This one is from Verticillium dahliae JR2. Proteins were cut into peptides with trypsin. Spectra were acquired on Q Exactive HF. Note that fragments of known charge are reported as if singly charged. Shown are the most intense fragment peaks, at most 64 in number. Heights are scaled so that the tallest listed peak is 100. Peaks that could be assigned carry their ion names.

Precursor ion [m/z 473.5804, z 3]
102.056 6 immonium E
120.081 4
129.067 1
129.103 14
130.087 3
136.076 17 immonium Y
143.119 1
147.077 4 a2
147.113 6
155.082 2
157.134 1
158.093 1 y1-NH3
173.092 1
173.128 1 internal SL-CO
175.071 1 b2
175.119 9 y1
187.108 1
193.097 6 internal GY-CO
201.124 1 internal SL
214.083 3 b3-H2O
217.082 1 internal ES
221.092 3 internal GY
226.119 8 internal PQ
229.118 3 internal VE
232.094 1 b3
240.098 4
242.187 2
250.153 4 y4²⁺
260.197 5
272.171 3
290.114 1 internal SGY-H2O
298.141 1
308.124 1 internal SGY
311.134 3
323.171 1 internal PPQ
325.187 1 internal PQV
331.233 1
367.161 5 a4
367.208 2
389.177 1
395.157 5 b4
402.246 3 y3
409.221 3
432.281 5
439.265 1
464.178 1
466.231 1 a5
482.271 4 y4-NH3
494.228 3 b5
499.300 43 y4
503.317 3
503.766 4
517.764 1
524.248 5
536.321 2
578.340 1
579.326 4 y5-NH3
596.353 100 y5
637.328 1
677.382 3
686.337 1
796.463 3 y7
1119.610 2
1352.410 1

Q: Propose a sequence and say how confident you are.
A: SSGYVESLPPQVR, high

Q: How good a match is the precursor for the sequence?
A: The calculated m/z equals 473.5807; accordingly, the error equals -0.5 ppm.

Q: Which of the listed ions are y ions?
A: y1, y3, y4, y5 and y7.

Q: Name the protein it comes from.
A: Nucleosome assembly protein (BJF96_g5876, A0AA45AKH8), residues 78 to 90; it is shared, with other genes numbering 1.